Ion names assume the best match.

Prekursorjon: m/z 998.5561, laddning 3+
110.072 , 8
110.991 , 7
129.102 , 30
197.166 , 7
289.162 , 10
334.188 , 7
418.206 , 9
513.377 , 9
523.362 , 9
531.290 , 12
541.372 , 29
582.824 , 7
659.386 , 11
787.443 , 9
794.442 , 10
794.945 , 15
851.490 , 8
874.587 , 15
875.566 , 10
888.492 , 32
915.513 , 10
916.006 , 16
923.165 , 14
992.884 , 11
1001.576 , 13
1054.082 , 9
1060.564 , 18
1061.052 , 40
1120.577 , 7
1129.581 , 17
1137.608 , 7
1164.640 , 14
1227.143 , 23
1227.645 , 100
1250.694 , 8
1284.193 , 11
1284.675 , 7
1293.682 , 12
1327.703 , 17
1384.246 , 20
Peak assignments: y2 +NR = 289.162, y3 +E = 418.206, y4 +I = 531.290, y5 +K = 659.386, y6 +Q = 787.443, y7 +T = 888.492, y8 +I = 1001.576, y9 +Y = 1164.640, y9^2 = 582.824, y10 +E = 1293.682, y21^2 = 1227.143, b5 = 541.372, b15^2 = 794.442, b17^2 +IE = 915.513, y19-17^2 = 1120.577, b5-18 = 523.362, a5 = 513.377, p-17^3 = 992.884, PVH internal = 334.188, imm H = 110.072, b15^2+i = 794.945
Ranking: {"KVLSLPVHPSVSLDDIEYITQKIENR": "fairly confident"}
Mods: none
Elemental formula: C134H221N35O42
Calculated monoisotopic mass: 2992.6233 Da
Error: +7.7 ppm
Bonds covered: 11 of 25
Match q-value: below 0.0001
Protein: DegT/DnrJ/EryC1/StrS aminotransferase (aspB-like1, Q6M0C0)
Protein positions: 338-363

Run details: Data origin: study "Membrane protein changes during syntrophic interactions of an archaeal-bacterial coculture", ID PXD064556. The study covers Nitratidesulfovibrio vulgaris str. Hildenborough and Methanococcus maripaludis S2. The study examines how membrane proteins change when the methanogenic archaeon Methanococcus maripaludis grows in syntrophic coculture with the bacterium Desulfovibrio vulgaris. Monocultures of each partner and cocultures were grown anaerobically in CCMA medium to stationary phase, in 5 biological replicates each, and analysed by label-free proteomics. Proteolysis: trypsin. The mass spectrometer used was Orbitrap Exploris 480, with HCD as the fragmentation method.